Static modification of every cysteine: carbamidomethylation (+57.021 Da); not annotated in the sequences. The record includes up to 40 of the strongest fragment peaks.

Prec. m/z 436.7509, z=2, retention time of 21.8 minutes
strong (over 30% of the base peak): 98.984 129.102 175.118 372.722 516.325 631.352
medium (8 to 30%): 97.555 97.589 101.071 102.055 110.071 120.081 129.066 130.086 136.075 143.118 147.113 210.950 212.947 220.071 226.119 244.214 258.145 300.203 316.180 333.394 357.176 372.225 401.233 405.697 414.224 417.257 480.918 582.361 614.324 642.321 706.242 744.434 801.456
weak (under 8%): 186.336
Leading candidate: AGIDVNKR, probability 0.99
Modifications: none | Elemental formula: C36H65N13O12 | Precursor error: -0.4 ppm | Explained intensity: 43% | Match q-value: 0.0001 | Precursor neutral mass: 871.487 Da | Order taken from the database: N6-K7
Assignments:
y1: 175.12
y3: 417.26
y4: 516.33
y5: 631.35
y5++: 316.18
y6: 744.43
y6++: 372.72
y7: 801.46
y7++: 401.23
b2: 129.07
b4: 357.18
y5-NH3: 614.32
a2: 101.07

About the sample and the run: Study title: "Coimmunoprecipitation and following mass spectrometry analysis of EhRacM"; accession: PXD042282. Biological source: Entamoeba histolytica HM-1:IMSS. The sample: strain: HM-1:IMSS; material: trophozoites; genotype: HA-EhRacM overexpression; treatment: DSP crosslinking; medium: BIS medium; extract: anti-HA co-immunoprecipitation eluate. Proteins were cut into peptides with trypsin. Instrument | Orbitrap Fusion Lumos.